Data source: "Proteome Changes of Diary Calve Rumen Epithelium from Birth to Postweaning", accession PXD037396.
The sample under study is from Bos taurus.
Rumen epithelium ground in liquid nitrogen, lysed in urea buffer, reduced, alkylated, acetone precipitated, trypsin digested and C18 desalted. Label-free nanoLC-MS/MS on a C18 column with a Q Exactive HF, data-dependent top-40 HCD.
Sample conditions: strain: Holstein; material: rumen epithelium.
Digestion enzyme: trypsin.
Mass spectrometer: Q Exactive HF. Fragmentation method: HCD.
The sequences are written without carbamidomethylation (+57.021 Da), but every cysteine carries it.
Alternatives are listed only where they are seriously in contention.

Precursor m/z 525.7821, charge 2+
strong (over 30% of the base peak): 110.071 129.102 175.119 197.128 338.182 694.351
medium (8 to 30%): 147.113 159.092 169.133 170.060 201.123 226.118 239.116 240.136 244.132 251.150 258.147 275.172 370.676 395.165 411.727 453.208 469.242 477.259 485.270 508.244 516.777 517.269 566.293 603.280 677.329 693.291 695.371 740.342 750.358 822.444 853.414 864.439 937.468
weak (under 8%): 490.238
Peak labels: 175.119 is y1, 338.182 is y2, 453.208 is y3, 566.293 is y4, 694.351 is y5, 822.444 is y6, 411.727 is y6^2, 937.468 is y7, 469.242 is y7^2, 485.270 is b4, 677.329 is y5-NH3, 695.371 is b6-H2O, 201.123 is a2, 516.777 is precursor-H2O^2, 517.269 is precursor-NH3^2
Assignment: IDKQIDYR
How sure: high, 99%
Mods: none
Elemental formula: C46H75N13O15
Theoretical neutral mass: 1049.5506 Da
Bond coverage: 7 of 7
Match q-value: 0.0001
Protein match: Desmoplakin (DSP, E1BKT9)
Location: 880-887
Organism: Bos taurus
Measured neutral mass: 1049.550 Da
Residues whose order the peaks leave open: none